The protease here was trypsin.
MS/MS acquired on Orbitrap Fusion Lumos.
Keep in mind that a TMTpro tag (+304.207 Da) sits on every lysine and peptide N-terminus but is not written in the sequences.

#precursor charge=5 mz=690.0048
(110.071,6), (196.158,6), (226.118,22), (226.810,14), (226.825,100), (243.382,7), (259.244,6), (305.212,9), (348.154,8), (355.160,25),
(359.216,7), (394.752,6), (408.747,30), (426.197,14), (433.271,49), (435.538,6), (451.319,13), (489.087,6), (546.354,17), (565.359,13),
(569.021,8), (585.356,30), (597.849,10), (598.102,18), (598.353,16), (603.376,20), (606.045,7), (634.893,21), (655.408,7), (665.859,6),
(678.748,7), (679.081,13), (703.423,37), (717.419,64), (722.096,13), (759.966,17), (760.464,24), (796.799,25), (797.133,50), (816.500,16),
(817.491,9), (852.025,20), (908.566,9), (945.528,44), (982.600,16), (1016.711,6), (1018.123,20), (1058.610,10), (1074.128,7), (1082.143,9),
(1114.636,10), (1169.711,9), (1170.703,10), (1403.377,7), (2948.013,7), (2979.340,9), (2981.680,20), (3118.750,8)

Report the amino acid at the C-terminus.
K, that is, lysine.

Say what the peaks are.
| m/z | ion |
|---|---|
| 451.319 | y1 +K |
| 565.359 | y2 +N |
| 1169.711 | y5 +GKD |
| 585.356 | y5++ |
| 634.893 | y6++ +V |
| 703.423 | y7++ +H |
| 759.966 | y8++ +L |
| 852.025 | y10++ +AI |
| 908.566 | y11++ +L |
| 606.045 | y11+++ |
| 678.748 | y13+++ +AF |
| 1082.143 | y14++ +E |
| 796.799 | y16+++ +PQ |
| 433.271 | b1 +Q |
| 546.354 | b2 +I |
| 603.376 | b3 +G |
| 717.419 | b4 +N |
| 945.528 | b6 +VE |
| 1058.610 | b7 +L |
| 226.118 | internal PQ |
| 348.154 | internal EAF |
| 355.160 | internal PQE |
| 426.197 | internal PQEA |
| 110.071 | imm(H) |
| 305.212 | tag ion |
| 679.081 | y13+++ M+1 |
| 760.464 | y8++ M+1 |
| 797.133 | y16+++ M+1 |

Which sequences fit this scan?
QIGNVELPQEAFLAILHVGKDNK
Conf.: 99%

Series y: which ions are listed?
y1, y2, y5, y6, y7, y8, y10, y11, y13, y14 and y16.

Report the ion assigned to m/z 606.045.
m/z 606.045: y11+++, the last 11 residues (LAILHVGKDNK), charge 3+.

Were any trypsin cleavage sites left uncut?
Yes: after K20 (1 in all).